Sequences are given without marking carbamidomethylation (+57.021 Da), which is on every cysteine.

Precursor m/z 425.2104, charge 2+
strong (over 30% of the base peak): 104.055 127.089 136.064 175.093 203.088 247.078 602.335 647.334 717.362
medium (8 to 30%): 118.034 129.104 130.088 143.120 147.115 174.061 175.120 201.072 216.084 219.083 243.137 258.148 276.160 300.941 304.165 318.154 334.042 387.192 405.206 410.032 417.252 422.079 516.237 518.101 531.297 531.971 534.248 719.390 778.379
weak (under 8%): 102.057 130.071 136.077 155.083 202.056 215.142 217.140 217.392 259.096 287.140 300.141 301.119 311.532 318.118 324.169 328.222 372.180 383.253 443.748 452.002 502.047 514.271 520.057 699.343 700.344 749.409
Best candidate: AMLEEEK
Chance of being right: 99%
Other possibilities: none
Modifications: none; Precursor neutral mass: 848.406 Da; Order not shown by the fragments: none
Peak annotations:
| m/z | ion |
|---|---|
| 147.115 | y1 |
| 276.160 | y2 |
| 405.206 | y3 |
| 534.248 | y4 |
| 647.334 | y5 |
| 324.169 | y5^2+ |
| 778.379 | y6 |
| 203.088 | b2 |
| 129.104 | y1-H2O |
| 130.088 | y1-NH3 |
| 258.148 | y2-H2O |
| 387.192 | y3-H2O |
| 516.237 | y4-H2O |
| 175.093 | a2 |
| 372.180 | internal LEE |
| 102.057 | immonium E |
| 104.055 | immonium M |

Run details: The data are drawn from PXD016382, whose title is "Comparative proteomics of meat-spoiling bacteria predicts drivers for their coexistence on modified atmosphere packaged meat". Sample conditions: material: bacterial cells; medium: meat simulation medium; time: exponential growth phase. The peptides result from digestion with trypsin. Fragmentation by HCD; spectra measured on Q Exactive HF-X.